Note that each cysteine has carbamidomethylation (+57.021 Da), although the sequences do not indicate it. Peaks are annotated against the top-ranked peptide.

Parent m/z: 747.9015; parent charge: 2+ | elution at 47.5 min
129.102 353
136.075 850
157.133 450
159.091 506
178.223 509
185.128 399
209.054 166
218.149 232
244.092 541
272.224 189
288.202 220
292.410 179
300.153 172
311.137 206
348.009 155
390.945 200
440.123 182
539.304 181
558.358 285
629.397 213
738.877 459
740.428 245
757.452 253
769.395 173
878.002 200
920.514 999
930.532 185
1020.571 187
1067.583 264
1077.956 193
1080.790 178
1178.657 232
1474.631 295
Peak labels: 920.514 -> y8, 136.075 -> Y immonium, 244.092 -> DQ internal, 157.133 -> a2, 185.128 -> b2, 129.102 -> y1-18, 558.358 -> y5, 1067.583 -> y9, 757.452 -> y7, 740.428 -> y7-17, 218.149 -> y2, 629.397 -> y6, 311.137 -> FY internal, 300.153 -> b3
Rank 1: ALDQFYQANLIAK
Confidence in the match: 0.99
Modified residues: none
Elemental formula: C69H107N17O20
Precursor mass error: +0.4 ppm
Cleavages seen: 8 of 12
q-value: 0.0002
Protein's organism: Mycolicibacterium smegmatis
Stretches of unproven order: A1-L2, N9-I11, A12-K13

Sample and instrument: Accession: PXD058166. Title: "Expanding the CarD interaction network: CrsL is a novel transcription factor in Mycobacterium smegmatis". Origin (species): Mycolicibacterium smegmatis. Recorded for this sample: material: cells; genotype: wild type (untagged); time: stationary phase (24 h); medium: Middlebrook 7H9 with 0.2% glycerol and 0.05% Tween 80; extract: anti-FLAG immunoprecipitation eluate. For digestion, trypsin was used. MS2 spectra: HCD, acquired on Orbitrap Fusion Lumos.